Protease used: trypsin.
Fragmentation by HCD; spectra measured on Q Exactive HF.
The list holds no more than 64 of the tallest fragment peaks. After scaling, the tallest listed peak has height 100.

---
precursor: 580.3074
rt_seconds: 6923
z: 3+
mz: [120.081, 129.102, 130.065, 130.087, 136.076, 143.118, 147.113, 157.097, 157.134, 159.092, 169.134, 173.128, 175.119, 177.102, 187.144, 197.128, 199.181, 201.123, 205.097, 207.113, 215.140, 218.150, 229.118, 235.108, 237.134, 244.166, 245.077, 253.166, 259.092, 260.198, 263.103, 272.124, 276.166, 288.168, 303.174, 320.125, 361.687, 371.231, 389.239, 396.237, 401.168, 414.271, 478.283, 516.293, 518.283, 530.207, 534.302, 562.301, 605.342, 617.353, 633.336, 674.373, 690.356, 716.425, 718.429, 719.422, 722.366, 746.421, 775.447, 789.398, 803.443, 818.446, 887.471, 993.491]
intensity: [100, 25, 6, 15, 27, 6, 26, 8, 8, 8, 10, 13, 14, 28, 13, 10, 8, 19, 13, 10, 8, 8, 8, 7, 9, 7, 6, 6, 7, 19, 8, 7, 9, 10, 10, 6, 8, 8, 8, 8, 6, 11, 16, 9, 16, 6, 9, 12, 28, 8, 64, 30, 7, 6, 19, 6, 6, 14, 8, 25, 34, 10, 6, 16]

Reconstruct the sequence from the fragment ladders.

The neutral mass of the precursor (m/z 580.3074, 3+) is 1737.900 Da.

y fragments, read from the C-terminus, starting with one water and one proton (19.018):
y1 147.113: +128.095 = K
y2 260.198: +113.085 = L/I
y3 389.239: +129.041 = E
y4 518.283: +129.044 = E
y5 617.353: +99.070 = V
y6 674.373: +57.020 = G
y7 789.398: +115.025 = D
y9 993.491: +204.093 = possibly F + G (order not shown)
Gap from the last y ion to MH+: 745.42 = residues not identified by this step

b ions: N-terminus first, starting mass one proton (1.007):
b ion 562.301: +561.294 = residues not identified by this step
b ion 633.336: +71.035 = A
b ion 746.421: +113.085 = L/I
b ion 803.443: +57.022 = G

Given the precursor mass, the b ion at 803.443 and the y ion at 789.398 break bonds that are 147.07 apart: F

Combined: [561.294]ALGFDGVEELK. These steps give only the mass of each gap. I and L are not distinguished.

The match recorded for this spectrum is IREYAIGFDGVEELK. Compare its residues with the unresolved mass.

561.294 = IREY (calculated 561.291)
Calculated mass 1737.894 Da; observed 1737.900 Da.

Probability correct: 99%
Fragment annotation: 120.081 is immonium F, 633.336 is b5+, 803.443 is b7+, 674.373 is y6+, 177.102 is GF-CO internal, 605.342 is a5+, 136.076 is immonium Y, 147.113 is y1+, 789.398 is y7+, 129.102 is y1-H2O+, 201.123 is VE-CO internal, 260.198 is y2+, 718.429 is a6+, 993.491 is y9+, 518.283 is y4+, 130.087 is y1-NH3+, 746.421 is b6+, 205.097 is GF internal, 562.301 is b4+, 207.113 is YA-CO internal, 534.302 is a4+, 775.447 is a7+, 263.103 is FD internal, 229.118 is VE internal, 371.231 is y3-H2O+, 617.353 is y5+, 389.239 is y3+, 157.097 is GV internal, 259.092 is EE internal, 235.108 is YA internal, 272.124 is DGV internal, 401.168 is DGVE internal, 253.166 is b2-NH3+, 320.125 is GFD internal